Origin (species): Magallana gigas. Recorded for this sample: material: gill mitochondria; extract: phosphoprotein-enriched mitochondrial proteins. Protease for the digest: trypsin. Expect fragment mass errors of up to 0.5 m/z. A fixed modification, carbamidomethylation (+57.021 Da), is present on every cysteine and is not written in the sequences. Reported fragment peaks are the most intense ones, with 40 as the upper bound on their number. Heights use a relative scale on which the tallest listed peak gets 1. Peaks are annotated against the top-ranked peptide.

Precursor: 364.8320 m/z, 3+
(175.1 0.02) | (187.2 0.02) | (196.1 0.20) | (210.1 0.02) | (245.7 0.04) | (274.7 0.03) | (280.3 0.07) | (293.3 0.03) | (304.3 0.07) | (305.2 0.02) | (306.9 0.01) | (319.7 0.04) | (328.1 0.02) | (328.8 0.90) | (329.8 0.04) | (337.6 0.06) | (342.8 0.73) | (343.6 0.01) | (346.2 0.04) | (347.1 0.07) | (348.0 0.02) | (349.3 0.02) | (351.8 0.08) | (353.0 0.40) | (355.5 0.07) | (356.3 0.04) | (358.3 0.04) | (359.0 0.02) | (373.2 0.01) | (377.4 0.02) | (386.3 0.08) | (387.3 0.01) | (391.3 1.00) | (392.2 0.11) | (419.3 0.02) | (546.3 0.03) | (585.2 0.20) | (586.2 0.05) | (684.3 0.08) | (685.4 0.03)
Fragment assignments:
y(1) +R: 175.1
y(2) +E: 304.3
y(3) +S: 391.3
y(3)++: 196.1
y(4)++ +V: 245.7
b(5)-H2O: 585.2
b(6)-H2O: 684.3
b(6)-H2O++: 342.8
y(3) 13C: 392.2
b(6)-H2O 13C: 685.4
What it could be:
- EDKDDVSER - 99%
PTMs: none; Chemical formula: C42H69N13O21; Monoisotopic mass: 1091.4731 Da; Precursor error: +1.0 ppm; Explained intensity: 52%; Backbone bonds with an ion: 4 of 8; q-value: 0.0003